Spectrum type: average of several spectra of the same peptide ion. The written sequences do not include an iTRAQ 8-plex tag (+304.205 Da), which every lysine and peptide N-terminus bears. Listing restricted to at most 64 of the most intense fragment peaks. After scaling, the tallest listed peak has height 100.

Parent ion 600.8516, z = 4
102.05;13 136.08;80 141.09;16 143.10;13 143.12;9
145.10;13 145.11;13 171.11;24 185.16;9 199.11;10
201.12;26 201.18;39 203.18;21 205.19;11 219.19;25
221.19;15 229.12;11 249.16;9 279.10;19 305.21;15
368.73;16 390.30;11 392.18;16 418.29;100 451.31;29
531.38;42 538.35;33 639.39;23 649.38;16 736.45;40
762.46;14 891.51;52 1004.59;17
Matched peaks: 451.31: y1; 538.35: y2; 639.39: y3; 736.45: y4; 368.73: y4 2+; 418.29: b1; 531.38: b2; 762.46: b5; 891.51: b6; 1004.59: b7; 390.30: a1; 143.12: int(GI-CO); 171.11: int(GI); 199.11: int(PT); 201.12: int(LS); 229.12: int(DI); 279.10: int(YD); 392.18: int(LYD); 102.05: immonium E; 136.08: immonium Y; 305.21: cleaved tag
What it could be:
- LLSSGELYDIVGIPTSK (confidence 99%)
Mods: only the fixed ones
Share of listed intensity explained: 75%
Bond coverage: 9 of 16
From protein: Probable ribose-5-phosphate isomerase 3, chloroplastic (RPI3, Q9S726)
Residues: 84-100
Taxon: Arabidopsis thaliana
Order not shown by the fragments: S3-G5, Y8-I13

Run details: Sample from Arabidopsis thaliana. Spectra were acquired by HCD fragmentation.